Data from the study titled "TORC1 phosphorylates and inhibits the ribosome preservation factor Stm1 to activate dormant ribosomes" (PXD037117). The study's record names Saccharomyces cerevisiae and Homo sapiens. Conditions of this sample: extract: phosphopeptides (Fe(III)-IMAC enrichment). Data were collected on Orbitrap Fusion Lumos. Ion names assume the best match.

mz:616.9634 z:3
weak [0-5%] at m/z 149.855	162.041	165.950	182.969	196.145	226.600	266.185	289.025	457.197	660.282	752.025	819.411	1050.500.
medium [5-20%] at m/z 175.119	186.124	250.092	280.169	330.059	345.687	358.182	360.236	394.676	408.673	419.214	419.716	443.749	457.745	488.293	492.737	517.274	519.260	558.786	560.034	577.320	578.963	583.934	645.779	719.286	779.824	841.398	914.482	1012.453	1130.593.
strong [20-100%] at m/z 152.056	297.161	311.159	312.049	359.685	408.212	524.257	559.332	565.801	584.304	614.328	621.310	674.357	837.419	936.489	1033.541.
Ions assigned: y1 (175.12), y3 (360.24), y4 (488.29), y5 (559.33), y5^2+ (280.17), y6 (674.36), y7 (837.42), y7^2+ (419.21), y8 (936.49), y9 (1033.54), y9^2+ (517.27), y10 (1130.59), y10^2+ (565.80), y11^2+ (614.33), b3 (358.18), b6 (719.29), b7^2+ (408.67), b8^2+ (457.20), b9 (1012.45), b11^2+ (645.78), y7-H2O (819.41), b5-H3PO4 (524.26), b6-H3PO4 (621.31), b6-H3PO4^2+ (311.16), b7-H3PO4^2+ (359.69), b8-H3PO4^2+ (408.21), b9-H3PO4 (914.48), b9-H3PO4^2+ (457.75), precursor-H3PO4^3+ (584.30), GK internal (186.12)
Top hit: NRSPS(+79.97)PPPVYDAQGKR (confidence 80%) or NRS(+79.97)PSPPPVYDAQGKR (confidence 20%)
The site of the modification is ambiguous.